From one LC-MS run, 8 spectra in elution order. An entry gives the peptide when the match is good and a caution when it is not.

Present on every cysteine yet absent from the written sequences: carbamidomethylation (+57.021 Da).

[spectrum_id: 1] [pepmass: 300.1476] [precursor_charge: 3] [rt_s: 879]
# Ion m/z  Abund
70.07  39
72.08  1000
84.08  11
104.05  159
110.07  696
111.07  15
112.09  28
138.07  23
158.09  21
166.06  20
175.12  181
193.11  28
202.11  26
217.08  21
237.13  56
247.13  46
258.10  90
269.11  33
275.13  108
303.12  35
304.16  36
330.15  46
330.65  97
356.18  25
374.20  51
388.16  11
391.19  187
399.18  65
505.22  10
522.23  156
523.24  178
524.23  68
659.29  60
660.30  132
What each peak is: y1 (175.12) | y2 (304.16) | y3 (391.19) | y4 (522.23) | y5 (659.29) | y5++ (330.15) | b2 (237.13) | b3 (374.20) | y1-NH3 (158.09) | b3-H2O (356.18) | int SE (217.08) | int HH-CO (247.13) | int HM (269.11) | int HH (275.13) | Imm-V (72.08) | Imm-M (104.05) | Imm-H (110.07) | Imm-R-NH3 (112.09) | y5++ isotope (330.65) | y4 isotope (523.24) | y5 isotope (660.30)
Putative IDs:
1) VHHMSER with an M+3 precursor [99%]
Formula: C36H58N14O11S | Share of listed intensity explained: 88%

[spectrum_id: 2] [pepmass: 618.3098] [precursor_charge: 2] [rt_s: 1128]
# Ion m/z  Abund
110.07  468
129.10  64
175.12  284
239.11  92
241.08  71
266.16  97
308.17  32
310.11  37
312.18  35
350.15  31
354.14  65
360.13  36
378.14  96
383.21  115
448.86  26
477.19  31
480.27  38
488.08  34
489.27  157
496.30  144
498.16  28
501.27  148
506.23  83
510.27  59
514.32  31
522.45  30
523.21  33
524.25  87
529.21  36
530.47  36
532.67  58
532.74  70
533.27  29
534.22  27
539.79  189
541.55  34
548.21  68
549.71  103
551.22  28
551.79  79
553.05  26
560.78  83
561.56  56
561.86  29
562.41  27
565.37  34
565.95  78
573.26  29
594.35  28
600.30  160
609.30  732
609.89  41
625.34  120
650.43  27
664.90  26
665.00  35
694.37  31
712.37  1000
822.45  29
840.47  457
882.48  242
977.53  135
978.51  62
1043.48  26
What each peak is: y1 (175.12) | y2 (312.18) | y3 (383.21) | y4 (496.30) | y5 (625.34) | y6 (712.37) | y7 (840.47) | y8 (977.53) | y8++ (489.27) | y9++ (539.79) | b4 (524.25) | y6-H2O (694.37) | y8-H2O++ (480.27) | b2-H2O (241.08) | b3-H2O (378.14) | b4-H2O (506.23) | b9-H2O (1043.48) | p-H2O++ (609.30) | int TH (239.11) | int HK (266.16) | Imm-H (110.07)
Putative IDs:
1) (+42.01)-DTHKSEIAHR [90%]
Formula: C51H82N18O18 | Share of listed intensity explained: 66%

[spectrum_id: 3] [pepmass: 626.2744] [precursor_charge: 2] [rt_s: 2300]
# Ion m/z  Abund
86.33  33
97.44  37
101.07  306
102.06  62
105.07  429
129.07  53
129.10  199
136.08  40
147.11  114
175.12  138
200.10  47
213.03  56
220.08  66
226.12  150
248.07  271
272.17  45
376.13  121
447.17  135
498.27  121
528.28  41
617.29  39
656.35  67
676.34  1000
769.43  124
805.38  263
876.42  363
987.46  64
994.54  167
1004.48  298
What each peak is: y1 (175.12) | y6 (676.34) | y7 (805.38) | y8 (876.42) | y9 (1004.48) | b2 (248.07) | b3 (376.13) | b4 (447.17) | y9-NH3 (987.46) | a2 (220.08) | int QA (200.10) | Imm-Q (101.07)
Putative IDs:
1) SCQAQ(+0.98)PTTMAR [99%]
Formula: C48H82N16O19S2 | Share of listed intensity explained: 63%

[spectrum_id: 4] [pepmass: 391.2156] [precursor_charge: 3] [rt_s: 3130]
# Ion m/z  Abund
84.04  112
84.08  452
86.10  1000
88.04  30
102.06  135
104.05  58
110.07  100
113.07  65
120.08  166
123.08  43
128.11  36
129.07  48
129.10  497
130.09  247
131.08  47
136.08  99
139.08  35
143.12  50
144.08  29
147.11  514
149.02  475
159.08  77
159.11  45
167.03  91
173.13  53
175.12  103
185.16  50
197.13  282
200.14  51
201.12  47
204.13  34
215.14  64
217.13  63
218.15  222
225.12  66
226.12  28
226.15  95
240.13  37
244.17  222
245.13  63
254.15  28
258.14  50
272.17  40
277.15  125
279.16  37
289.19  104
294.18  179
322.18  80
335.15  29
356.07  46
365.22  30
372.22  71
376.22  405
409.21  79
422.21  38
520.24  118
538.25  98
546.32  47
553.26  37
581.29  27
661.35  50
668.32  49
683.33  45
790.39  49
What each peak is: y1 (147.11) | y2 (218.15) | y3 (289.19) | y4 (376.22) | y6 (546.32) | y7 (661.35) | y8 (790.39) | b2 (254.15) | b6 (683.33) | y1-H2O (129.10) | y1-NH3 (130.09) | y2-H2O (200.14) | y2-NH3 (201.12) | y7-H2O++ (322.18) | b3-NH3 (365.22) | a1 (113.07) | a2 (226.15) | int GIS-H2O (240.13) | int GIS (258.14) | Imm-E-H2O (84.04) | Imm-K-NH3 (84.08) | Imm-L/I (86.10) | Imm-D (88.04) | Imm-E (102.06)
Putative IDs:
1) (+26.02)-NLKEDGISAAK [85%]
Share of listed intensity explained: 56%

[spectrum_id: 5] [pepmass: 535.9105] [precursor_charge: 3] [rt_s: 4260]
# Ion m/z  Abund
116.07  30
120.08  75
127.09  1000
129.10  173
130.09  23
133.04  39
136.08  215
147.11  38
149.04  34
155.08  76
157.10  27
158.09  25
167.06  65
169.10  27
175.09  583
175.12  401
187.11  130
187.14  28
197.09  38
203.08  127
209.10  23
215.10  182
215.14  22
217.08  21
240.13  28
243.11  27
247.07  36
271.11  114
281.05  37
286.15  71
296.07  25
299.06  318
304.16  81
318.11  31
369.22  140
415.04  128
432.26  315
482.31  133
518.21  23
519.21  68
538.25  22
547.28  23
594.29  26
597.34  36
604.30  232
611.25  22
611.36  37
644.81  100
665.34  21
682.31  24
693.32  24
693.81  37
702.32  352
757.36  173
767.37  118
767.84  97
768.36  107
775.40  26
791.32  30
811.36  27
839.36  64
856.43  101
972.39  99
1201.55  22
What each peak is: y1 (175.12) | y2 (304.16) | y3 (432.26) | y4 (547.28) | y5 (604.30) | y6 (767.37) | y10++ (594.29) | y11++ (644.81) | y12++ (702.32) | y13++ (767.84) | b2 (203.08) | b3 (318.11) | b8 (839.36) | y1-NH3 (158.09) | y2-H2O (286.15) | y12-H2O++ (693.32) | y12-NH3++ (693.81) | a2 (175.09) | int GV-CO (129.10) | int GV (157.10) | int TL-CO (187.14) | int TL (215.14) | int DT (217.08) | int MD (247.07) | Imm-Y (136.08)
Putative IDs:
1) AMDTLGVEYGDKER + a sodium ion in place of a proton (+21.982 Da) (site open) [90%]

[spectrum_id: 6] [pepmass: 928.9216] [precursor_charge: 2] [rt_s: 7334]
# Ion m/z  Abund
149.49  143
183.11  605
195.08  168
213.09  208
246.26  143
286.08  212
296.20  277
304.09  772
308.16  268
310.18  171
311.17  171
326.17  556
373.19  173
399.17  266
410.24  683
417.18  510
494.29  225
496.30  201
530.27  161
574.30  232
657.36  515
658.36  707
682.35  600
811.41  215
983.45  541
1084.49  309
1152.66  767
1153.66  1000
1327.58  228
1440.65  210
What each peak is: y2 (310.18) | y5 (682.35) | y6 (811.41) | y8 (983.45) | y9 (1084.49) | y11 (1327.58) | y12 (1440.65) | b2 (304.09) | b3 (417.18) | b4 (530.27) | b2-H2O (286.08) | b3-H2O (399.17) | int PFQ (373.19)
Putative IDs:
1) (+42.01)-TCLLNETGDEPFQYK [90%]
Formula: C81H121N19O29S | Share of listed intensity explained: 39%

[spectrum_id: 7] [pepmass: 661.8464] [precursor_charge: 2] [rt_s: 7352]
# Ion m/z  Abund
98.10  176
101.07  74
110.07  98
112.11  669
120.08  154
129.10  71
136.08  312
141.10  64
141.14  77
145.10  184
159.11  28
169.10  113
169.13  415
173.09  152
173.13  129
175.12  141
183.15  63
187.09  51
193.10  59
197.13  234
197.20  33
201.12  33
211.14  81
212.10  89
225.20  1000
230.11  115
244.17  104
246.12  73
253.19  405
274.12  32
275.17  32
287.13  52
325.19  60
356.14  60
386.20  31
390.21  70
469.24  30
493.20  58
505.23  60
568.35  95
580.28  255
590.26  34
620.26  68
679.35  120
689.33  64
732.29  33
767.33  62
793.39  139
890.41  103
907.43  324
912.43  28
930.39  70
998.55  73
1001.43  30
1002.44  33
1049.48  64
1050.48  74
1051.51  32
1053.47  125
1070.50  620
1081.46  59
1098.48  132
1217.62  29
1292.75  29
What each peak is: y1 (175.12) | y5 (580.28) | y6 (679.35) | y7 (793.39) | y8 (907.43) | y9 (1070.50) | b2 (253.19) | y8-NH3 (890.41) | y9-NH3 (1053.47) | a1 (112.11) | a2 (225.20) | Imm-F (120.08) | Imm-Y (136.08)
Putative IDs:
1) (+26.02)-LLYNNVSNFGR [75%]

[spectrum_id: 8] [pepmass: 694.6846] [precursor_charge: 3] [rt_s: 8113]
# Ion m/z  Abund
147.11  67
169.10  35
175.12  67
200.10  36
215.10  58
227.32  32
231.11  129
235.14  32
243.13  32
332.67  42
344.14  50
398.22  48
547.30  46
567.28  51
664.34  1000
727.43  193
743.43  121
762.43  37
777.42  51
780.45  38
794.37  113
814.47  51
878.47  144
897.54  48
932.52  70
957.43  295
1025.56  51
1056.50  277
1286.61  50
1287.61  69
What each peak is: y1 (175.12) | y5 (567.28) | y6 (664.34) | y6++ (332.67) | y7 (777.42) | y8 (878.47) | b7 (794.37) | b8 (957.43) | b9 (1056.50) | b11-H2O (1286.61) | b11-H2O isotope (1287.61)
Putative IDs:
1) LLDHGEEYVFTLPSAYAR with an M+1 precursor [90%]
Formula: C96H141N23O29 | Share of listed intensity explained: 65%

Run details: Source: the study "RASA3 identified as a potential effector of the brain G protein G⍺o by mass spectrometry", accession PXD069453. Source species: Mus musculus. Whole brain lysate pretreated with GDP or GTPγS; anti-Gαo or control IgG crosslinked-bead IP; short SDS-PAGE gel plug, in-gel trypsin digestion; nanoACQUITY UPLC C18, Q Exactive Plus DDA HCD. Sample details: material: whole brain lysate immunoprecipitate; treatment: anti-Gαo IP, GTPγS; dose: 100 µM nucleotide; extract: gel plug in-gel tryptic digest. Proteins were subjected to digestion with trypsin. Tandem mass spectra were obtained on Q Exactive Plus.